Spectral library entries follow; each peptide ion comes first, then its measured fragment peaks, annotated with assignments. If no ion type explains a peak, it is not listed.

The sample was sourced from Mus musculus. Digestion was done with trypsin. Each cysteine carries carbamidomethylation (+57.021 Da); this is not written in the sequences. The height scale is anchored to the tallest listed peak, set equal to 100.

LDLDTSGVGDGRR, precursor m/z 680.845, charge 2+
112.0868	7	immonium R-NH3
175.1190	34	y1
201.1231	16	a2
229.1178	28	b2
371.2172	7	y3-NH3
388.2410	42	y3
452.7328	90	y9^2
457.2272	6	b4
510.2448	7	y10^2
542.2767	7	y5-H2O
543.2634	13	y5-NH3
557.7832	7	y11-H2O^2
558.2806	7	b5
566.7882	100	y11^2
624.3009	10	y12^2
671.8386	13	parent-H2O^2
672.3400	18	parent-H2O^2 iso1
699.3547	10	y7-NH3
786.3858	12	y8-NH3
887.4348	11	y9-NH3
Match confidence: 99%

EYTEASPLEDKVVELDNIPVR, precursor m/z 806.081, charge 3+
136.0758	66	immonium Y
175.1199	41	y1
231.0971	32	int. TE
265.1179	100	a2
275.1029	26	b2-H2O
371.2392	58	y3
376.1496	39	b3-H2O
598.3681	50	y5
641.3736	50	y11^2
713.3951	39	y6
826.4805	46	y7
868.4861	93	y15^2
911.9979	49	y16^2
947.5238	43	y17^2
955.5209	68	y8
1012.0475	29	y18^2
1054.5869	91	y9
1062.5659	32	y19^2
1153.6580	41	y10
Match confidence: 99%

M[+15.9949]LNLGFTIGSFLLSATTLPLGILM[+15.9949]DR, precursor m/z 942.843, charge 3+
120.0808	43	immonium F
159.0755	5	int. SA
175.1182	11	y1
233.1308	12	a2
261.1270	26	b2
261.1573	6	int. FL
268.1651	6	int. PLG
375.1666	14	b3
465.7554	13	y8^2
488.2512	14	b4
550.2632	8	y4
692.3440	10	b6
720.3731	14	y6
833.4503	5	y7
866.5080	70	y8-CH4SO
930.5067	100	y8
1032.5133	12	b10-H2O
1043.5833	13	y9
1050.5293	6	b10
1080.6302	11	y10-CH4SO
1144.6309	13	y10
1179.5917	8	b11-H2O
1180.5691	6	b11-NH3
1181.6846	8	y11-CH4SO
1197.5995	10	b11
1245.6816	16	y11
1310.6844	8	b12
1339.7443	7	y13-CH4SO
1385.7474	5	y13-H2O
1403.7347	7	y13
Match confidence: 99%

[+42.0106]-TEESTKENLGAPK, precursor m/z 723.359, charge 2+
102.0553	13	immonium E
116.0707	5	a1
129.1022	24	y1-H2O
144.0656	7	b1
147.1127	15	y1
226.1547	19	y2-H2O
241.0809	5	int. EE-H2O
244.1652	100	y2
255.0971	32	b2-H2O
259.0921	13	int. EE
273.1084	7	b2
315.2022	8	y3
317.1807	5	int. STK
372.2232	11	y4
402.1499	10	b3
471.1715	6	b4-H2O
522.7871	12	y10^2
572.2181	7	b5-H2O
578.3009	6	y11-H2O^2
587.3078	11	y11^2
599.3538	6	y6
642.8244	7	y12-H2O^2
651.8298	11	y12^2
714.3587	19	parent-H2O^2
714.8470	6	parent-NH3^2
728.3930	18	y7
856.4876	15	y8
957.5361	14	y9
961.4124	6	b8
1044.5682	21	y10
1173.6097	9	y11
1202.5486	6	b11
Match confidence: 99%